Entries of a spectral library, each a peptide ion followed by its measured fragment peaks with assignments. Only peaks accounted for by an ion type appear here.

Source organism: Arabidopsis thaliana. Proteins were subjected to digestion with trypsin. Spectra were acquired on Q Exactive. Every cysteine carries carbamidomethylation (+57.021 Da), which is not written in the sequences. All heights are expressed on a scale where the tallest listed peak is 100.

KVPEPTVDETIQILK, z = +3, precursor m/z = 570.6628
(1096.5554, 11) [b10]
(1078.5408, 13) [b10-H2O]
(1058.6128, 22) [y9]
(1040.5992, 7) [y9-H2O]
(995.5049, 12) [b9]
(959.5427, 100) [y8]
(941.5344, 19) [y8-H2O]
(866.4639, 21) [b8]
(844.5161, 35) [y7]
(826.5095, 12) [y7-H2O]
(751.4408, 12) [b7]
(733.4152, 4) [b7-H2O]
(723.4460, 5) [a7]
(715.4696, 48) [y6]
(652.3588, 46) [b6]
(639.2970, 13) [int PEPTVD]
(634.3569, 47) [b6-H2O]
(628.8638, 7) [y11++]
(619.8571, 6) [y11-H2O++]
(614.4221, 31) [y5]
(542.2434, 5) [int PTVDE]
(524.2736, 10) [int PEPTV]
(501.3366, 26) [y4]
(484.3175, 11) [y4-NH3]
(472.2408, 4) [int ETIQ]
(454.2642, 33) [b4]
(437.2431, 6) [b4-NH3]
Chance of being right: 0.99

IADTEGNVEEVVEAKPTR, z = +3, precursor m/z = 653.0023
(1157.6145, 100) [y10]
(1028.5785, 44) [y9]
(899.5378, 41) [y8]
(829.4158, 20) [y15++]
(800.4567, 56) [y7]
(778.9000, 43) [y14++]
(714.3733, 44) [y13++]
(701.3944, 21) [y6]
(572.3513, 22) [y5]
(373.2238, 40) [y3]
Chance of being right: 0.99